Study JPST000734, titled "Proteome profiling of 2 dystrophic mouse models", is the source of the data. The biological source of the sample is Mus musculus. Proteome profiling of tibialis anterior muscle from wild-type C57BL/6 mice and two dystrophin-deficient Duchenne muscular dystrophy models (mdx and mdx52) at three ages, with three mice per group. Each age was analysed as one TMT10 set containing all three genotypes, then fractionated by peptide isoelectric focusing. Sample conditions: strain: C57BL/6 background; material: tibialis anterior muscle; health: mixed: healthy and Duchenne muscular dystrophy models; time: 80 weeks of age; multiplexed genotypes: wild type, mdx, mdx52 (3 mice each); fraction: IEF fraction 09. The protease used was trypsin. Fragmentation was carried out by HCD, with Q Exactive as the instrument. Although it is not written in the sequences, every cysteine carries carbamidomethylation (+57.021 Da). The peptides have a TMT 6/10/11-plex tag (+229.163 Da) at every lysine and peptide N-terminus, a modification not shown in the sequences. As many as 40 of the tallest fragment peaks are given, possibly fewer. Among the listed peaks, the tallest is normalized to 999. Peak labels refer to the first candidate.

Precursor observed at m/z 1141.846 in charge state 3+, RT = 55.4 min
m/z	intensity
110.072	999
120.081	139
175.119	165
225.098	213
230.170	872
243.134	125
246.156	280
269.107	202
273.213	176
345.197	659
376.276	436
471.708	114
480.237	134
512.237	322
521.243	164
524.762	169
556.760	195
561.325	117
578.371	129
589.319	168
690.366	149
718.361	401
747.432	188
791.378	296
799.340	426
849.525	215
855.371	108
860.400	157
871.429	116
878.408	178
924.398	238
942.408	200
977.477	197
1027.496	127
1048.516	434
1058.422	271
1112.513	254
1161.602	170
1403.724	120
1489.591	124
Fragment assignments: 110.072 = imm. H | 120.081 = imm. F | 175.119 = y1 | 230.170 = whole tag | 246.156 = y2 | 791.378 = b5-CH4SO | 799.340 = y6 | 855.371 = b5 | 878.408 = b6-CH4SO | 924.398 = b6-H2O | 942.408 = b6 | 977.477 = b7-CH4SO | 1048.516 = b8-CH4SO | 1058.422 = y9 | 1112.513 = b8 | 1161.602 = b9-CH4SO | 1403.724 = b11-CH4SO
Match: M[Oxidation]SFEDSVAILEMHSLSVEDSGDYTCEAR (probable, 90%)
Elemental formula: C140[13C]4H224N35[15N]O54S3
Share of listed intensity explained: 53%
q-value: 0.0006
Protein's organism: Mus musculus
Order not shown by the fragments: M1-D5, V7-A8, I9-D19, S20-D22, Y23-E26